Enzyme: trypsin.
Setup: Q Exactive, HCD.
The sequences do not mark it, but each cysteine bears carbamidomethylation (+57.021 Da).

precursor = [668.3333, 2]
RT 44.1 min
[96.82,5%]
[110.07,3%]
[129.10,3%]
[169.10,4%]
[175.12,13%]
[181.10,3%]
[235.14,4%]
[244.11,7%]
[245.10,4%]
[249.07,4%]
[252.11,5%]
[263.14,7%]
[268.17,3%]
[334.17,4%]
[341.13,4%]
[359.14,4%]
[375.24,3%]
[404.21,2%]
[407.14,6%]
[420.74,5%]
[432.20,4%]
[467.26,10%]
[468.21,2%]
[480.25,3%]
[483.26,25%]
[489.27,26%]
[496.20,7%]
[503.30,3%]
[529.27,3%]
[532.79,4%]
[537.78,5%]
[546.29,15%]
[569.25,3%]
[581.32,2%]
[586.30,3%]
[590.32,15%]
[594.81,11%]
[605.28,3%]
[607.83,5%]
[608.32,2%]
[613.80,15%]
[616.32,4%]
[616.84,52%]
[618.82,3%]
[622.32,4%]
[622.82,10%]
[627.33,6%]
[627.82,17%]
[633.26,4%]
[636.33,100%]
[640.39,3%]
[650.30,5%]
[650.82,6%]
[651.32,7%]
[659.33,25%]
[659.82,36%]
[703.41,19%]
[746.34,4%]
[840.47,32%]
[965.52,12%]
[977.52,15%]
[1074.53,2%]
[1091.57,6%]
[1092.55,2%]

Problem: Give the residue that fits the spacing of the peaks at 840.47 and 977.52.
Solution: Observed difference: 137.05. Matching residue: histidine (H). Residue mass: 137.06.

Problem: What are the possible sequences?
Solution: M[+15.9949]PNHHLSQTVR
Probability: 99%

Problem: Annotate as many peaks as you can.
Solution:
ion	m/z
y3	375.24
y5	590.32
y6	703.41
y7	840.47
y7 2+	420.74
y8	977.52
y8 2+	489.27
y9	1091.57
y9 2+	546.29
y10 2+	594.81
b2	245.10
b3	359.14
b4	496.20
b5	633.26
b6	746.34
y9-NH3 2+	537.78
y10-NH3 2+	586.30
b3-H2O	341.13
b4-CH4SO	432.20
b5-CH4SO	569.25
precursor-CH4SO 2+	636.33
precursor-H2O 2+	659.33
precursor-NH3 2+	659.82
internal NH	252.11